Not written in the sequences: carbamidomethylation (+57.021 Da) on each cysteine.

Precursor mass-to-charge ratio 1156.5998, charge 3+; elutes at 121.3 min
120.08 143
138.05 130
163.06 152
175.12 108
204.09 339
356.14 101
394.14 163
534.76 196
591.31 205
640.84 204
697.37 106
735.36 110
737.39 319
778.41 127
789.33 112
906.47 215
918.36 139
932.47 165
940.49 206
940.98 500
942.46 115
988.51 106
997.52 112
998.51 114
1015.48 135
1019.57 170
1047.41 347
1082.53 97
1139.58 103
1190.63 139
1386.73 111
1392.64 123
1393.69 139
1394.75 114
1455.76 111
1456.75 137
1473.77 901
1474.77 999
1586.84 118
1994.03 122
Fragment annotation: 175.12 [y1], 778.41 [y6], 906.47 [y7], 1019.57 [y8], 1473.77 [y12], 737.39 [y12++], 1586.84 [y13], 1139.58 [b11], 735.36 [b15++], 940.98 [b19++], 1994.03 [b20], 997.52 [b20++], 1455.76 [y12-H2O], 1456.75 [y12-NH3], 932.47 [b19-NH3++], 988.51 [b20-H2O++], 356.14 [int PEE], 120.08 [immonium F], 1474.77 [y12 13C]
Possible identities:
#1 TNDRPSIGNLAGAN[Deamidated]SLLNALPEEVIQQTFNLR selected as M+1 - moderate
#2 TNDRPSIGNLAGANSLLN[Deamidated]ALPEEVIQQTFNLR selected as M+1 - very low
Observed mass: 3466.778 Da (M+1 peak)

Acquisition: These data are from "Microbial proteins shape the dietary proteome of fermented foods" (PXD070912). Experimental condition: material: tempeh; extract: SDS lysate, S-Trap tryptic peptides. Proteins were subjected to digestion with trypsin. Instrument: Orbitrap Exploris 480 (fragmentation by HCD).